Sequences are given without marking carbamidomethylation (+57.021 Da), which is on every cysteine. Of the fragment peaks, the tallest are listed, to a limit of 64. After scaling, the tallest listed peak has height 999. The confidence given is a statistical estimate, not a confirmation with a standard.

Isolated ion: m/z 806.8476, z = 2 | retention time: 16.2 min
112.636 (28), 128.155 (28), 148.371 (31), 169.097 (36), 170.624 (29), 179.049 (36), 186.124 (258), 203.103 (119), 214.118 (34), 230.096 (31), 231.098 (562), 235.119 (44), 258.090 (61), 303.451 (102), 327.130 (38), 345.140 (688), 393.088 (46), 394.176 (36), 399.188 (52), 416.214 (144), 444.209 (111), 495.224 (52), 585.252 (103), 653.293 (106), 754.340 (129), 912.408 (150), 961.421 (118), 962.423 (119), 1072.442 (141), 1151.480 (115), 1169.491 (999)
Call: TENVPCGTTGTTCSK (confidence 99%)
Formula: C62H105N19O27S2
Calculated monoisotopic mass: 1611.6869 Da
Bonds covered: 9 of 14
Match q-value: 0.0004
Peptide ends: one end was not made by the enzyme
Assignments: {"186.124": "int(NV-CO)", "203.103": "a2", "214.118": "int(NV)", "230.096": "int(PC-CO)", "231.098": "b2", "258.090": "int(PC)", "327.130": "b3-H2O", "345.140": "b3", "394.176": "y3", "416.214": "a4", "444.209": "b4", "495.224": "y4", "585.252": "y11(2+)", "653.293": "y6", "754.340": "y7", "912.408": "y9", "1072.442": "y10", "1151.480": "y11-H2O", "1169.491": "y11"}

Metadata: Taxon: Homo sapiens. Conditions of this sample: material: sputum. Protein cleavage by trypsin. Source instrument: Q Exactive HF.